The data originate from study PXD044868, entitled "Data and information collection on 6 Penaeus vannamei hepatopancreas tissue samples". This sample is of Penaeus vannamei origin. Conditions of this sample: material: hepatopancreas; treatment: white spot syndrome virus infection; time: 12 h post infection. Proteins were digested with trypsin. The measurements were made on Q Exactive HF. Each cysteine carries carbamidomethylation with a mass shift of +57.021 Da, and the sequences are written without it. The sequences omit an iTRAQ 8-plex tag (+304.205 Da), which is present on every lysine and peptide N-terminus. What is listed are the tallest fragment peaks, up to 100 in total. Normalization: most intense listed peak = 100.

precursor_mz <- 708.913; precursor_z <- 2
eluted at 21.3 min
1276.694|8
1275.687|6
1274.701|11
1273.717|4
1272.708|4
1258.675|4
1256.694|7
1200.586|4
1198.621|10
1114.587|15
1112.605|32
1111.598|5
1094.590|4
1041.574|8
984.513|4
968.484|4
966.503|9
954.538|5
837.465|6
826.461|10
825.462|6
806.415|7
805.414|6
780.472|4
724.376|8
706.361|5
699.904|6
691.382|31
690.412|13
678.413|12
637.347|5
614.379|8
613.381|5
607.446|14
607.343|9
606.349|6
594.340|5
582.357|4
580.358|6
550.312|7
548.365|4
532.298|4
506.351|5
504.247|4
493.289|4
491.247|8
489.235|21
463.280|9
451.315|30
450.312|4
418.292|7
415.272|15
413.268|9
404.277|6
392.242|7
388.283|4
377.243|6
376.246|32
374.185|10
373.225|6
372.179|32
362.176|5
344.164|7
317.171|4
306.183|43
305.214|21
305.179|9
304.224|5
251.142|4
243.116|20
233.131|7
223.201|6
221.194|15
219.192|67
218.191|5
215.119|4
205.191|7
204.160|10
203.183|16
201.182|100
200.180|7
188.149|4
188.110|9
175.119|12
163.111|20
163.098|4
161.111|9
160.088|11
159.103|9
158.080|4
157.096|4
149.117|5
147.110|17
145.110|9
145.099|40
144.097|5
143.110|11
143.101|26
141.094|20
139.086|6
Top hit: ASSSSLEK
Confidence: probable
Modifications: only the fixed ones
Chemical formula: C46[13C]14H105N15[15N]2O21
Intensity explained: 15%
Cleavages seen: 7 of 7
Neutral mass: 1415.811 Da
Residues whose order the peaks leave open: none
Marked peaks:
ion	m/z
tag ion	305.21
b1	376.25
y1	451.32
b2	463.28
b3-18	532.30
b3	550.31
y2	580.36
b4	637.35
prec-18^2+	699.90
b5-18	706.36
b5	724.38
y4	780.47
b6	837.47
y6	954.54
b7	966.50
y7	1041.57